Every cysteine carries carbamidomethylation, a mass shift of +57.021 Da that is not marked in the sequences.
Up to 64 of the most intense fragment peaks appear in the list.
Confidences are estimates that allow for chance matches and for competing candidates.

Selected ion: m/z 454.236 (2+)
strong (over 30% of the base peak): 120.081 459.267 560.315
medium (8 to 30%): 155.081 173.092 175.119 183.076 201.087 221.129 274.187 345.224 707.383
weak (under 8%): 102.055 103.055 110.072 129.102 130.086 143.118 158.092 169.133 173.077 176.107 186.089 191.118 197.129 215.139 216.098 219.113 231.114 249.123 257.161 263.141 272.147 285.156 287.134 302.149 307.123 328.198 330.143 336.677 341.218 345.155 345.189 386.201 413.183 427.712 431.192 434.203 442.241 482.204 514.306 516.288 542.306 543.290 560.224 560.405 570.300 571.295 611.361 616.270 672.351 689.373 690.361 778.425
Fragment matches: 175.119 y1+, 274.187 y2+, 345.224 y3+, 459.267 y4+, 560.315 y5+, 707.383 y6+, 778.425 y7+, 201.087 b2+, 158.092 y1-NH3+, 257.161 y2-NH3+, 328.198 y3-NH3+, 442.241 y4-NH3+, 542.306 y5-H2O+, 543.290 y5-NH3+, 272.147 y5-NH3++, 689.373 y6-H2O+, 690.361 y6-NH3+, 345.189 y6-H2O++, 183.076 b2-H2O+, 330.143 b3-H2O+, 431.192 b4-H2O+, 616.270 b6-H2O+, 102.055 a1+, 173.092 a2+, 186.089 int(NA), 191.118 int(AF-CO), 216.098 int(TN), 219.113 int(AF), 221.129 int(FT-CO), 231.114 int(FT-H2O), 249.123 int(FT), 285.156 int(NAV), 287.134 int(TNA), 386.201 int(TNAV), 434.203 int(AFTN), 120.081 imm(F)
Best hit: EAFTNAVR (prob. 0.99)
PTMs: none; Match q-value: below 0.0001; Measured neutral mass: 906.457 Da

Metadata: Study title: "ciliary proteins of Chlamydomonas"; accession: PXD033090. The sample was sourced from Chlamydomonas reinhardtii. Conditions of this sample: strain: 21gr (CC-1690, mt+); genotype: wild type; material: cilia. The protein sample was treated with trypsin for digestion. Precursors were fragmented using HCD; instrument: Q Exactive HF.